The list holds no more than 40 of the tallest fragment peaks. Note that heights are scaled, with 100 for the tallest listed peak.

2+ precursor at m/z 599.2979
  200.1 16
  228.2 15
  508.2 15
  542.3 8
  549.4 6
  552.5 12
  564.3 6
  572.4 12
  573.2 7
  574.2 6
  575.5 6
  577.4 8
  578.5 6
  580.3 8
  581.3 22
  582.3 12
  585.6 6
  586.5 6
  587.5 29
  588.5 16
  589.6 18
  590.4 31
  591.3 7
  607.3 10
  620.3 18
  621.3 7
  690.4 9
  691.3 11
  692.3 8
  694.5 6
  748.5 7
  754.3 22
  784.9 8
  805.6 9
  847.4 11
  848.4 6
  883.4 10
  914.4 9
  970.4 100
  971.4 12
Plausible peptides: {"NISEFVDFAR": 0.99}
Modified residues: none
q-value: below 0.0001
Order taken from the database: D7-R10
Identified fragments: a2 at 200.1, b2 at 228.2, y4 at 508.2, y9^2 at 542.3, prec-H2O^2 at 590.4, y5 at 607.3, b6 at 690.4, y6 at 754.3, y7 at 883.4, y8 at 970.4, y8 isotope at 971.4

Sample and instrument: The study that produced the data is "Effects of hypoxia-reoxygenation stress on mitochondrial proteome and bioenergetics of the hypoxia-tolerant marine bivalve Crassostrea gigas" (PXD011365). The sample comes from Magallana gigas. Recorded for this sample: material: gill mitochondria; extract: phosphoprotein-enriched mitochondrial proteins. Enzyme: trypsin. Fragment masses are of low resolution, good to about 0.5 m/z.